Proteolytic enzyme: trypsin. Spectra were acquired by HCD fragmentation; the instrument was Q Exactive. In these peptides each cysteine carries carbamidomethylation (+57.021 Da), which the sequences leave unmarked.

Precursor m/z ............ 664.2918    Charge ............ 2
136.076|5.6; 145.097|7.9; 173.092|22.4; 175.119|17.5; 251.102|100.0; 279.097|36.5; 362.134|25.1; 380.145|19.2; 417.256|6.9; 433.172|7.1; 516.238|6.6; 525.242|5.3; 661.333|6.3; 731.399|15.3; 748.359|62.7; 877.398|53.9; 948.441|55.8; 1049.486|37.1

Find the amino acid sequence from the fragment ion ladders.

Taking the precursor at m/z 664.2918 with its charge of 2+, we get a neutral mass of 1326.569 Da.

y-ion series, C-terminus onward, starting at 19.018 (water plus a proton):
y1 175.119: +156.101 = R
y(n) 417.256: +242.137 = tentatively E + L/I, or K + N, order unknown
y(n) 661.333: +244.077 = tentatively D + E, or M(+15.99) + P, order unknown
y(n) 748.359: +87.026 = S
y(n) 877.398: +129.039 = E
y(n) 948.441: +71.043 = A
y(n) 1049.486: +101.045 = T
Beyond the last y ion, up to the whole peptide (MH+): 278.09 = tentatively D + Y, or F + M, or M + M(+15.99), order unknown

Beginning at a proton (1.007), read the b ions from the N-terminus:
b2 279.097: +278.090 = tentatively D + Y, or F + M, or M + M(+15.99), order unknown
b3 380.145: +101.048 = T

What the steps support is <gap 278.090>TAES<gap 244.077><gap 242.137>R; they leave the rest open.

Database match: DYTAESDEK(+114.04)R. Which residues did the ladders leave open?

278.090: DY, 278.090 by calculation
244.077: DE, 244.070 by calculation
242.137: K(+114.04), 242.138 by calculation
Whole peptide: calculated 1326.569 Da, measured 1326.569.

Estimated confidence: 99%
Assignments: 175.119 [y1] | 417.256 [y2] | 661.333 [y4] | 748.359 [y5] | 877.398 [y6] | 948.441 [y7] | 1049.486 [y8] | 525.242 [y8²⁺] | 279.097 [b2] | 380.145 [b3] | 516.238 [y8-H2O²⁺] | 362.134 [b3-H2O] | 433.172 [b4-H2O] | 251.102 [a2] | 145.097 [int. TA-CO] | 173.092 [int. TA] | 136.076 [Y immonium]